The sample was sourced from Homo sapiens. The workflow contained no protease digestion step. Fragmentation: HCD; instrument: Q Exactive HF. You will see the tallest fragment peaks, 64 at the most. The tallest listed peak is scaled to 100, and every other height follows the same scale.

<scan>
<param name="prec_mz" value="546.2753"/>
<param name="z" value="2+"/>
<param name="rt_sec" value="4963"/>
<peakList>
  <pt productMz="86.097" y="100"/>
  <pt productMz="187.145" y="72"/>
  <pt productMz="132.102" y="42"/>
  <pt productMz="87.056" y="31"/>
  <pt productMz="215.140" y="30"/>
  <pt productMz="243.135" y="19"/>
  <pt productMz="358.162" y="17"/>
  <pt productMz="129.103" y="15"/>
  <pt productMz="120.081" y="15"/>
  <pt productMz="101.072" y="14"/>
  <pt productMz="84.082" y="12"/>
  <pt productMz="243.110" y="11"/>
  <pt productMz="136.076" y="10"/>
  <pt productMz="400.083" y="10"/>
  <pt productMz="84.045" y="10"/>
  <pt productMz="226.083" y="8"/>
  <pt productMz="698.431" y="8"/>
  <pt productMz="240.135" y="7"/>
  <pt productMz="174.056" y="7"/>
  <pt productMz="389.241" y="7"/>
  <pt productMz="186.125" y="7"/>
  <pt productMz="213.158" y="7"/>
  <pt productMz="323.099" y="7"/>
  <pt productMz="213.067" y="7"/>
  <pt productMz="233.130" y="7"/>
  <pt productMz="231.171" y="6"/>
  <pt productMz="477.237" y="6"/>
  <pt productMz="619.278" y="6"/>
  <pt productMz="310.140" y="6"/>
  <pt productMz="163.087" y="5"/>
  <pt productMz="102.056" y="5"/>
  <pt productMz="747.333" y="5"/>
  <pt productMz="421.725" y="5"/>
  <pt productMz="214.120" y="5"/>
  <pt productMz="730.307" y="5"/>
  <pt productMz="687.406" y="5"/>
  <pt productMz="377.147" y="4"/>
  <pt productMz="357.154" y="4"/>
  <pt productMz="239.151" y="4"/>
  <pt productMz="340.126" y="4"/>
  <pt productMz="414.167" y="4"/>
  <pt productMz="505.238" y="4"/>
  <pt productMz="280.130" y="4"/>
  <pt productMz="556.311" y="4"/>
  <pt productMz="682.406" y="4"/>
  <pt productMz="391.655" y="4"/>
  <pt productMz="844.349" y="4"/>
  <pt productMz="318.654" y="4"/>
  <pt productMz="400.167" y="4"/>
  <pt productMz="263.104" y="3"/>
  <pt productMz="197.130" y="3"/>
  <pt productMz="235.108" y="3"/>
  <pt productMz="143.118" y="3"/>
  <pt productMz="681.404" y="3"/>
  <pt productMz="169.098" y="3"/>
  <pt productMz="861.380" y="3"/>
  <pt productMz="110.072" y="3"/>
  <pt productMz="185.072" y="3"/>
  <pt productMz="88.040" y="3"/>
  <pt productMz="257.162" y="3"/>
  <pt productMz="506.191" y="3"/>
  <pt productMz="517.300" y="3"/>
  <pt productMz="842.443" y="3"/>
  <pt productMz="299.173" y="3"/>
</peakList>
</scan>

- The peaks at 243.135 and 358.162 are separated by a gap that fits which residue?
  The distance between the peaks is 115.027, which fits the residue mass of aspartate (D), 115.027.

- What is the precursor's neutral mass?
  1090.536 Da, found by subtracting 1.00728 from the m/z and multiplying the difference by 2.

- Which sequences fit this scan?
  1. IEDFNQNVL (confident)

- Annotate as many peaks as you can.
  y1 132.10
y2 231.17
b2 243.14
b3 358.16
b5 619.28
b6 747.33
b7 861.38
y2-H2O 213.16
b6-NH3 730.31
b7-NH3 844.35
a2 215.14
int NV-CO 186.13
int NV 214.12
int DF-CO 235.11
int NQ 243.11
int DF 263.10
int NQN 357.15
int DFN 377.15
int EDFN 506.19
imm(E-H2O) 84.05
imm(L/I) 86.10
imm(N) 87.06
imm(D) 88.04
imm(Q) 101.07
imm(E) 102.06
imm(F) 120.08

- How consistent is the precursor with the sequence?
  With a calculated m/z of 546.2720, the error comes to +6.0 ppm.